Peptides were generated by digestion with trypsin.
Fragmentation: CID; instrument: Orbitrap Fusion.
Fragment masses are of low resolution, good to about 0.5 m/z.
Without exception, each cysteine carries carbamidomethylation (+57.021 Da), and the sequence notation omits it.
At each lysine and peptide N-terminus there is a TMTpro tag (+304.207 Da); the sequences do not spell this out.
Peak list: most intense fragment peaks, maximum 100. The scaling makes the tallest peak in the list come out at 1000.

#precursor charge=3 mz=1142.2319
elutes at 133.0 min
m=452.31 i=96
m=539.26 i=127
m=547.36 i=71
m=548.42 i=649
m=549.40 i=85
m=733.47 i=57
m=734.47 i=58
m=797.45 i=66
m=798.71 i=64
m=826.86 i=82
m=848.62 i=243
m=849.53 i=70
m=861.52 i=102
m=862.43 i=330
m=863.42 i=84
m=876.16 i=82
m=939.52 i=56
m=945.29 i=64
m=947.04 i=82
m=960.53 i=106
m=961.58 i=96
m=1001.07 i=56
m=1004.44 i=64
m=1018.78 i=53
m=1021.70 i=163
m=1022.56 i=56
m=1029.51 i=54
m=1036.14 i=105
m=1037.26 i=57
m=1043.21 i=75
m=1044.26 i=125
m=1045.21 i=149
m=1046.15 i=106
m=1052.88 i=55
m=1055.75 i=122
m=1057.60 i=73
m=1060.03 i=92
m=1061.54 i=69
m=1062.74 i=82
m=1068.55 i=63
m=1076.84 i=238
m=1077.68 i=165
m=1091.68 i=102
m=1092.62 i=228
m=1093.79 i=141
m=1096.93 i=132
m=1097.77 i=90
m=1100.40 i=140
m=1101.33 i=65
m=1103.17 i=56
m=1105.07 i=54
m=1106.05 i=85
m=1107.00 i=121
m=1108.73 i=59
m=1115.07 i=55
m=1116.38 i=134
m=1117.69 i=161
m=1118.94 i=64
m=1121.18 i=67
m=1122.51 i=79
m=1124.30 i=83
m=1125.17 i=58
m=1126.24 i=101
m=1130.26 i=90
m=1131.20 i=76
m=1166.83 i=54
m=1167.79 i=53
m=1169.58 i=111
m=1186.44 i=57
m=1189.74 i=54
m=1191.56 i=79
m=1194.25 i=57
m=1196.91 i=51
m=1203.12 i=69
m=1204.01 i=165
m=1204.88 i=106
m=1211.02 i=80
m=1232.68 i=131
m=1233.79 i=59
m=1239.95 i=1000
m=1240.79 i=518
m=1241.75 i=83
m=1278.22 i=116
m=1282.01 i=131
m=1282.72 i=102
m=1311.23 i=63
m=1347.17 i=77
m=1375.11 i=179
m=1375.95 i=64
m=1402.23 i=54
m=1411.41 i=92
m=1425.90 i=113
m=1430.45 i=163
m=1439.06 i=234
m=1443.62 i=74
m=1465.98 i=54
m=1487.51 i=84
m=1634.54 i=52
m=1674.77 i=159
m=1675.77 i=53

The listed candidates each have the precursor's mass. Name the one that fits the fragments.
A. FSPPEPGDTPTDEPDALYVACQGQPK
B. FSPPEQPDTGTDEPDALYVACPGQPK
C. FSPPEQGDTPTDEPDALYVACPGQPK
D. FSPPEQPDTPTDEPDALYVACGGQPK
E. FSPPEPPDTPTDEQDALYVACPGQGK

Answer: A, FSPPEPGDTPTDEPDALYVACQGQPK.

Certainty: 99%
Marked peaks: y2 (548.42), y5 (861.52), y6 (1021.70), y7 (1092.62), y8 (1191.56), y10^2 (734.47), y13^2 (876.16), y17^2 (1096.93), y21^2 (1282.01), y24^2 (1443.62), b1 (452.31), b2 (539.26), b5 (862.43), b9 (1232.68), b13 (1674.77), b17^2 (1036.14), b18^2 (1117.69), b23^2 (1375.11), b24^2 (1439.06), y25^2 or b25^2 (1487.51), y2 M+1 (549.40), b5 M+1 (863.42), y6 M+1 (1022.56), y7 M+1 (1093.79), b13 M+1 (1675.77)